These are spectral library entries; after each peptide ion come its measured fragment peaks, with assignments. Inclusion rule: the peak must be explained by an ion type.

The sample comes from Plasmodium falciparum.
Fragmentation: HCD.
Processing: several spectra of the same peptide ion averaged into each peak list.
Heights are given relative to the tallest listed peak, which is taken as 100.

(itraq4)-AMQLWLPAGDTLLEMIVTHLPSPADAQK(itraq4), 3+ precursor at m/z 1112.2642
110.071(13) immonium H
145.108(6) intact tag
159.092(4) immonium W
169.097(4) int. PA
188.150(6) a1
211.144(3) int. LP
215.139(5) int. TL
216.145(6) b1
223.155(5) int. HL-CO
226.118(3) int. PAG
239.114(6) int. TH
243.134(4) int. LE
251.150(6) int. HL
291.214(23) y1
341.145(19) int. PAGD
347.188(12) b2
352.198(7) int. THL
374.175(2) int. LEM
401.262(2) y2-H2O
402.247(6) y2-NH3
419.273(9) y2
442.194(8) int. PAGDT
447.251(13) a3
473.243(4) int. EMIV
475.246(71) b3
490.310(41) y3
527.283(5) y9-NH3 2+
555.278(10) int. PAGDTL
560.335(12) a4
587.331(5) y4-H2O
588.330(94) b4
605.338(7) y4
746.414(19) a5
755.413(2) y6-H2O
773.426(36) y6
774.410(54) b5
860.461(8) y7
887.493(58) b6
939.504(6) y8-H2O
940.496(6) y8-H2O isotope
957.512(100) y8
1055.583(5) b8
1070.597(19) y9
1140.607(5) y20 2+
1207.653(11) y10
1224.646(20) y22 2+
1225.153(43) y22 2+ isotope
1281.193(6) y23 2+
1308.698(10) y11
1374.235(4) y24 2+
1407.773(7) y12
Confidence in the match: 99%

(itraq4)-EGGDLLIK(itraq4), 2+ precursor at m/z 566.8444
145.108(18) intact tag
246.157(4) a1
274.151(3) b1
274.188(4) y1-NH3
291.215(100) y1
388.196(5) b3
404.299(59) y2
503.221(87) b4
517.382(23) y3
557.839(16) prec-H2O 2+
616.306(48) b5
630.467(43) y4
701.397(7) a6
729.389(30) b6
745.497(3) y5
802.514(5) y6
842.470(8) b7
859.537(22) y7
Confidence in the match: 99%

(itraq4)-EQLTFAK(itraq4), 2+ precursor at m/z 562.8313
145.109(69) intact tag
246.158(44) a1
274.153(60) b1
291.216(100) y1
362.254(46) y2
374.218(5) a2
402.212(36) b2
487.302(10) a3
509.323(36) y3
515.297(20) b3
553.827(13) prec-H2O 2+
554.321(16) prec-NH3 2+
592.361(2) y4-H2O
598.335(15) b4-H2O
610.371(47) y4
616.345(6) b4
723.456(20) y5
745.402(5) b5-H2O
763.420(4) b5
833.507(3) y6-H2O
Confidence in the match: 99%

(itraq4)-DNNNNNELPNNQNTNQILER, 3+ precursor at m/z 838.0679
101.071(19) immonium Q
102.055(28) immonium E
145.109(51) intact tag
175.120(71) y1
260.138(15) b1
304.163(31) y2
326.148(22) int. PNN
340.128(10) int. NNE-H2O
343.139(10) int. NNN
358.137(10) int. NNE
374.181(13) b2
417.249(37) y3
454.207(13) int. PNNQ
488.224(29) b3
530.337(24) y4
602.268(35) b4
658.395(13) y5
699.286(13) b5-NH3
772.435(22) y6
813.329(22) b6-NH3
830.355(46) b6
873.485(24) y7
931.402(19) a7
942.371(35) b7-NH3
959.399(100) b7
970.507(15) y8-NH3
987.530(43) y8
1055.456(18) b8-NH3
1072.481(32) b8
1098.564(12) y9-NH3
1115.591(18) y9
1229.637(19) y10
1423.703(21) y12-NH3
1440.727(37) y12
Confidence in the match: 99%